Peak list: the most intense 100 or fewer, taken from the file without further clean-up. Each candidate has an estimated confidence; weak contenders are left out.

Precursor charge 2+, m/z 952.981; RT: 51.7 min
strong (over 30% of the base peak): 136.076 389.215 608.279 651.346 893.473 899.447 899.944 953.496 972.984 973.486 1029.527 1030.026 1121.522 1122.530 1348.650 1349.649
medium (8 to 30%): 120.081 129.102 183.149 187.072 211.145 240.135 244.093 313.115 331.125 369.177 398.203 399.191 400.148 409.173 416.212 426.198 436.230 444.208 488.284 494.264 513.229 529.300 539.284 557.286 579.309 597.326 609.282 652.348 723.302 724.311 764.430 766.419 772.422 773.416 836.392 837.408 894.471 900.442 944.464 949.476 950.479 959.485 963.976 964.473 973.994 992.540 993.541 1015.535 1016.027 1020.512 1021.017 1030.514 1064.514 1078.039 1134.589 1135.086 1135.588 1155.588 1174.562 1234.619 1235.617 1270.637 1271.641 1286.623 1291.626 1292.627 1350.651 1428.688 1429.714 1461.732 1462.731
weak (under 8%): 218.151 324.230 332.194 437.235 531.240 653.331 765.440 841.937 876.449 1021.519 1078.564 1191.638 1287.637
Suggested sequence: GEGSLLGGLGDLLDGDNRF
How sure: 90%
Mods: none; Chemical formula: C81H129N23O30; Bonds covered: 14 of 18; Protein's organism: Cellulophaga lytica; Precursor neutral mass: 1903.947 Da; Order not shown by the fragments: G1-E2, G15-D16, N17-F19
What each peak is: y_13 1348.65; y_13 isotope 1349.65; y_10 1121.52; y_5 608.28; y_10 isotope 1122.53; y_12 1291.63; y_3 436.23; y_14 isotope 1462.73; y_14 1461.73; y_8 949.48; y_6 723.30; imm(F) 120.08; y_12 isotope 1292.63; y_13 2nd isotope 1350.65; b_5-H2O 426.20; b_4 331.13; y_7 836.39; y_11 1234.62; a_5 416.21; a_6 529.30; b_5 444.21; y_9 1064.51; y_8 isotope 950.48; y_5 isotope 609.28; b_6-H2O 539.28; y_6 isotope 724.31; b_3 244.09; b_4-H2O 313.12; y_11 isotope 1235.62; b_6 557.29; precursor-NH3 2+ 944.46; b_2 187.07; b_9-H2O 766.42; b_8-H2O 653.33; y_3 isotope 437.24

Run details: Species in the dataset: Cellulophaga lytica and Pseudosulfitobacter pseudonitzschiae. Sample conditions: material: cells from agar colonies; medium: RMAR agar (1.2% agar). Digested with trypsin. Precursors were fragmented using HCD; instrument: Orbitrap Exploris 480.